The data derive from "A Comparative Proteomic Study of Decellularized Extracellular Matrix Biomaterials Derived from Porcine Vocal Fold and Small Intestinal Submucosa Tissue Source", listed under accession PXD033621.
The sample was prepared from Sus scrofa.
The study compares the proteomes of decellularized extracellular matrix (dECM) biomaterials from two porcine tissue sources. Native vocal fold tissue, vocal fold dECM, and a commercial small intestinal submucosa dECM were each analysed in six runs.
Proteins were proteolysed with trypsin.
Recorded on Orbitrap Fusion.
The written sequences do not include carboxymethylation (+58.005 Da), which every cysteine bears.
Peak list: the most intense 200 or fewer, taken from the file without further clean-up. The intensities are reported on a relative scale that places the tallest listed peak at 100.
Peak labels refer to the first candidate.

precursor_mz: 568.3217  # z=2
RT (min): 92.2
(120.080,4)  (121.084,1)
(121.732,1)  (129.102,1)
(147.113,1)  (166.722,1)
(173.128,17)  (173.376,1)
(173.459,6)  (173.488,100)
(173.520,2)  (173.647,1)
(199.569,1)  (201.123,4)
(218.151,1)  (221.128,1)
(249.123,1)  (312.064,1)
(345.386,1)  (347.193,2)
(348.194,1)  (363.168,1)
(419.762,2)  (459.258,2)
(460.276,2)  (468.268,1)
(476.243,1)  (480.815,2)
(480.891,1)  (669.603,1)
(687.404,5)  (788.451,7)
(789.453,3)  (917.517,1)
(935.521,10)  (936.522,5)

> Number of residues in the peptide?
It contains 10 residues.

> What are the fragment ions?
147.11 y1 +K, 347.19 y3 +AE, 460.28 y4 +L, 687.40 y6 +NI, 788.45 y7 +T, 935.52 y8 +F, 468.27 y8(2+), 201.12 b2 +SL, 129.10 y1-H2O, 917.52 y8-H2O, 459.26 y8-H2O(2+), 173.13 a2, 363.17 internal FTN, 120.08 immonium F, 121.08 immonium F 13C, 789.45 y7 13C, 936.52 y8 13C

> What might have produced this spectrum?
SLFTNILAEK
Probability: 99%

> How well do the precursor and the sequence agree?
From the calculated m/z, 568.3215, an error of +0.3 ppm follows.